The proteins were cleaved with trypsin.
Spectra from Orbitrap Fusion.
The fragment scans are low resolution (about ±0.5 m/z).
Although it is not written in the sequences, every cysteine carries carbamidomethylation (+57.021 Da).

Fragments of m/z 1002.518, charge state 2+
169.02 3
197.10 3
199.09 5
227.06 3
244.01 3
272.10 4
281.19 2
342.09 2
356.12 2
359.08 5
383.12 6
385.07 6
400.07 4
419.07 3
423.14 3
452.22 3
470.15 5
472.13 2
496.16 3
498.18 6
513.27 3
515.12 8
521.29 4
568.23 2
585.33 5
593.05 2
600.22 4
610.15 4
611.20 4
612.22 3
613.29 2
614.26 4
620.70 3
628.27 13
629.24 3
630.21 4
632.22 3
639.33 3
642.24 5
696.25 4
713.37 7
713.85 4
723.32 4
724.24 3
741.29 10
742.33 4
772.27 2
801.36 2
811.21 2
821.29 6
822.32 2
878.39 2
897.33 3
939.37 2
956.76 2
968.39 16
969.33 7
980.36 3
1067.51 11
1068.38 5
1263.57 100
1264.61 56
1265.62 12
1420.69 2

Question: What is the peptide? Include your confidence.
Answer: LIDQDGVPVVFGGWTSASR
Match probability: 0.99

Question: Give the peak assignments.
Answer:
y5: 521.29
y9: 968.39
y10: 1067.51
y12: 1263.57
y12 2+: 632.22
b2: 227.06
b3: 342.09
b4: 470.15
b5: 585.33
b6: 642.24
b7: 741.29
y2-H2O: 244.01
b4-H2O: 452.22
b5-NH3: 568.23
b7-H2O: 723.32
a2: 199.09
a6: 614.26
a7: 713.37
b7 isotope: 742.33
y9 isotope: 969.33
y10 isotope: 1068.38
y12 isotope: 1264.61

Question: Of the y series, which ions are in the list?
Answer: y5, y9, y10 and y12.

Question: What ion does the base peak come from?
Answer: The identity of the m/z 1263.57 peak is y12: the last 12 residues (PVVFGGWTSASR), charge 1+.

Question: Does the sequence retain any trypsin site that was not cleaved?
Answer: Count: 0.